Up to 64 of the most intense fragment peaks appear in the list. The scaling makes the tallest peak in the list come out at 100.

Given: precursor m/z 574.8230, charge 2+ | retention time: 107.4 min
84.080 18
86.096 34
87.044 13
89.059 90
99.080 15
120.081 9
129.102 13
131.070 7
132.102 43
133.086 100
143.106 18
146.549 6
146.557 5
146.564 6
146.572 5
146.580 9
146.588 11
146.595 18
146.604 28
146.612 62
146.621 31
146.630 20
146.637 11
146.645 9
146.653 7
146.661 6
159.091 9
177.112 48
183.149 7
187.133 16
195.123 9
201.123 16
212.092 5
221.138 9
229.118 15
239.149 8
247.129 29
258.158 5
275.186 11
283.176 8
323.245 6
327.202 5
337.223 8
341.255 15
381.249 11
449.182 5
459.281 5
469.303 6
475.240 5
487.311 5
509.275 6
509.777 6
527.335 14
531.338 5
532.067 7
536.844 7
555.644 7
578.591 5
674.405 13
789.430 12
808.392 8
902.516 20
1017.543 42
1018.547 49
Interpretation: KLVWFDLDL
Match confidence: confident, 99%
Modified residues: none; Chemical formula: C57H85N11O14; Precursor error: +3.2 ppm; Intensity explained: 34%; Backbone bonds with an ion: 6 of 8; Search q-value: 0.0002; Protein match: Ribosome biogenesis protein BOP1 (BOP1, Q14137); Position in protein: 643-651; Species: Homo sapiens; Precursor neutral mass: 1147.631 Da; Order not fixed by the main ion series: K1-V3
Fragment annotation: y1 132.102; y2 247.129; y4 475.240; y6 808.392; b3 341.255; b4 527.335; b5 674.405; b6 789.430; b7 902.516; b8 1017.543; b8++ 509.275; y2-H2O 229.118; b3-H2O 323.245; int WFD 449.182; immonium K-NH3 84.080; immonium L/I 86.096; immonium F 120.081; immonium W 159.091; b8++ 13C 509.777; b8 13C 1018.547

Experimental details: The sample was prepared from Homo sapiens. Conditions of this sample: run type: fraction series; strain: SK-N-MC expressing HLA-A*02:01; material: cells; health: Ewing sarcoma; treatment: interferon gamma; dose: 100 IU/mL; time: 24 h; extract: HLA class I peptides (bb7.2 immunoprecipitation); fraction: 1. Prep note: protease digestion skipped. Spectra from Orbitrap Fusion, fragmentation method HCD.